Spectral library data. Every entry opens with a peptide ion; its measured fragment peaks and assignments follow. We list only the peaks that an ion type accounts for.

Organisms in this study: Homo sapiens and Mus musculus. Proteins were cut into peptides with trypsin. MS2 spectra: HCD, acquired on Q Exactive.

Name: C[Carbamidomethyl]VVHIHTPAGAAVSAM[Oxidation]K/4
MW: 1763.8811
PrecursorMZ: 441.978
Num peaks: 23
129.102 862 y1-H2O
130.086 140 y1-NH3
147.113 140 y1
226.118 169 int. PAG
230.151 62 y2-CH4SO
232.111 226 a2
260.107 171 b2
294.149 239 y2
365.186 184 y3
373.691 68 b6++
388.219 578 y4-CH4SO
424.213 283 b7++
450.731 69 y10-H2O++
452.217 999 y4
508.261 63 b9++
527.763 143 b10-H2O++
536.772 584 b10++
551.285 186 y5
563.282 181 b11-H2O++
572.291 628 b11++
607.807 252 b12++
609.319 76 b5
847.422 255 b7
Conf.: 0.99

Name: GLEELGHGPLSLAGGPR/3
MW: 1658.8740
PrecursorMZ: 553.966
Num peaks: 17
143.118 999 a2
171.113 409 b2
175.119 270 y1
386.214 610 y4
457.251 719 y5
531.297 127 y11++
542.289 97 b5
559.810 112 y12++
616.347 90 y13++
657.367 283 y7
671.859 102 y14-H2O++
680.863 77 y14++
736.383 101 y15-H2O++
745.395 417 y15++
867.507 268 y9
924.523 428 y10
1072.542 125 b11-H2O
Conf.: 0.99